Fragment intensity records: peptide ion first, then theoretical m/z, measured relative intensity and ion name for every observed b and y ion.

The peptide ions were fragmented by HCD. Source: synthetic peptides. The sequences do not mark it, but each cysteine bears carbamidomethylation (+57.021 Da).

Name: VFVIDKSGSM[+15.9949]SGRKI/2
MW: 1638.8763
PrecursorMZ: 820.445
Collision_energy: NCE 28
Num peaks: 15
247.144 999 b2
346.213 839 b3
459.297 200 b4
533.787 260 y10^2+
574.324 240 b5
591.301 340 y11^2+
647.843 330 y12^2+
697.377 729 y13^2+
754.898 440 b14^2+
789.451 320 b7
851.440 370 y8
938.472 669 y9
1066.567 569 y10
1181.594 370 y11
1294.678 300 y12

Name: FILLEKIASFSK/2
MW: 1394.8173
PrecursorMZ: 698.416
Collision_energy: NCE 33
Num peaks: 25
147.113 110 y1
234.145 220 y2
261.160 999 b2
374.244 460 b3
381.213 90 y3
390.734 30 y7^2+
455.256 40 y8^2+
468.245 190 y4
487.328 50 b4
511.798 170 y9^2+
539.282 280 y5
568.340 669 y10^2+
616.370 50 b5
624.882 140 y11^2+
652.366 280 y6
744.465 20 b6
780.461 330 y7
857.549 60 b7
909.504 539 y8
928.587 40 b8
1015.619 20 b9
1022.588 509 y9
1135.672 579 y10
1248.756 10 y11
1249.719 20 b11

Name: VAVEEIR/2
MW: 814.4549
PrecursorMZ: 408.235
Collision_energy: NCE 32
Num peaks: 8
171.113 390 b2
175.119 140 y1
288.203 340 y2
417.246 230 y3
528.266 60 b5
546.288 549 y4
645.357 999 y5
716.394 829 y6

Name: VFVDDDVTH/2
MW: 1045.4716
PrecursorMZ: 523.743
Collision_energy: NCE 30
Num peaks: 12
156.077 220 y1
247.144 719 b2
257.124 340 y2
346.213 40 b3
356.193 60 y3
400.675 30 y7^2+
471.220 60 y4
474.209 60 y8^2+
586.247 140 y5
701.274 549 y6
800.342 999 y7
947.411 200 y8